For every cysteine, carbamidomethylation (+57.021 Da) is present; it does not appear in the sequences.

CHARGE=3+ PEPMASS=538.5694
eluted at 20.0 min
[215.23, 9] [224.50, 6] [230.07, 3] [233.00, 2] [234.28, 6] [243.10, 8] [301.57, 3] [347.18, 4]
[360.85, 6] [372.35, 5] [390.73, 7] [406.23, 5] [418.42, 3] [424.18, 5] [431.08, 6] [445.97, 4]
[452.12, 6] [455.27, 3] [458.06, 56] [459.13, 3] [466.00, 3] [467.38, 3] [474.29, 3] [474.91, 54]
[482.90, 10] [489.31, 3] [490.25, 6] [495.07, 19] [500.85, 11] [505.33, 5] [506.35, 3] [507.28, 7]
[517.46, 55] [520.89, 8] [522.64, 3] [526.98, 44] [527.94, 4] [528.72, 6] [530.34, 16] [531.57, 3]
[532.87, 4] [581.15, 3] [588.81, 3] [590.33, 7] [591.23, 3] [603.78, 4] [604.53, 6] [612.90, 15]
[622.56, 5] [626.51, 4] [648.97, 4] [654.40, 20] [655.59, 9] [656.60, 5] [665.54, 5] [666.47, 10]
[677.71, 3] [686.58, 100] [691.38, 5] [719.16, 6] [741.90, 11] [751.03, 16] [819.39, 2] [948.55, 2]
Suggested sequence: LEM[Oxidation]M[Oxidation]EPCSSVKDR
Match confidence: confident, 99%
Formula: C63H108N18O25S3
Precursor mass error: -1.9 ppm
Intensity explained: 53%
Bond coverage: 7 of 12
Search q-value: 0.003
Neutral mass: 1612.686 Da
Residues whose order the peaks leave open: M4-E5, P6-C7, K11-R13
Peak identities: a2 (215.23), y3 (418.42), y11³⁺ (458.06), y8²⁺ (474.91), y4 (517.46), y9-H2O²⁺ (530.34), y10²⁺ (612.90), b5 (666.47), y11²⁺ (686.58), y6 (691.38), y12-H2O²⁺ (741.90), y12²⁺ (751.03), y8 (948.55)

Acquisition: Sample origin: Arabidopsis thaliana. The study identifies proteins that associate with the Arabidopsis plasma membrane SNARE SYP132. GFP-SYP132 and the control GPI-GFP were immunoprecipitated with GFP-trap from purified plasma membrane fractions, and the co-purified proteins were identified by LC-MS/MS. Sample conditions: material: plasma membrane fraction, GFP-trap co-immunoprecipitate. Digest: trypsin. Acquisition details: instrument LTQ Orbitrap Elite, fragmentation CID. Fragment masses are of low resolution, good to about 0.5 m/z.